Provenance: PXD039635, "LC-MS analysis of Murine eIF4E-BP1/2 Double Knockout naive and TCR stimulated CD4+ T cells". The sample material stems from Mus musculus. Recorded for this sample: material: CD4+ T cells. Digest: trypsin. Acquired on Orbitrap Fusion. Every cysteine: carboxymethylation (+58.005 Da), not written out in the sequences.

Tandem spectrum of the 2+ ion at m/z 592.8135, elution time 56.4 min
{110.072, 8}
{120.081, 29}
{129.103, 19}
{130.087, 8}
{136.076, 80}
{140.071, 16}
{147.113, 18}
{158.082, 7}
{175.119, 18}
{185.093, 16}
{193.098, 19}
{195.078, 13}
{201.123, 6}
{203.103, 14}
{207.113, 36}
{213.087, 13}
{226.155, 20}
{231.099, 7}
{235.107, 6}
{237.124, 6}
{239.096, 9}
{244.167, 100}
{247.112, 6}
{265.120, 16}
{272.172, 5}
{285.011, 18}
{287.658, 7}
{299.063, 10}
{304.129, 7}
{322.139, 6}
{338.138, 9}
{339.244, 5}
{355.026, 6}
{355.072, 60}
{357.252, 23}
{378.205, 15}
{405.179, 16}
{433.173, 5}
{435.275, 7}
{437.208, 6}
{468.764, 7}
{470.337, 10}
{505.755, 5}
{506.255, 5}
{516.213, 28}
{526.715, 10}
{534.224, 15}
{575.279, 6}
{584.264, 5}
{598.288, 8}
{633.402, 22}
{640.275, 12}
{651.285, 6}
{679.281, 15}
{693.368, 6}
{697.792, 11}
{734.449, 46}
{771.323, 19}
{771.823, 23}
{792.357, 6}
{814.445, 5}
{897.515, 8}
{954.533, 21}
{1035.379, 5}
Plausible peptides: {"ETGYTYILPK": "very strong"}
Modifications: none
Elemental formula: C56H85N11O17
Calculated monoisotopic mass: 1183.6125 Da
Precursor error: -0.0 ppm
Cleavages seen: 8 of 9
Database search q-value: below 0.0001
Source protein: Pre-mRNA-processing-splicing factor 8 (Prpf8, Q99PV0)
Position in protein: 2099-2108
Order taken from the database: E1-T2
Explained peaks: 129.103 y1-H2O, 130.087 y1-NH3, 136.076 imm Y, 147.113 y1, 203.103 a2, 213.087 b2-H2O, 226.155 y2-H2O, 231.099 b2, 244.167 y2, 339.244 y3-H2O, 357.252 y3, 378.205 int. TYI, 433.173 b4-H2O, 468.764 y8-H2O++, 470.337 y4, 534.224 b5-H2O, 633.402 y5, 734.449 y6, 897.515 y7, 954.533 y8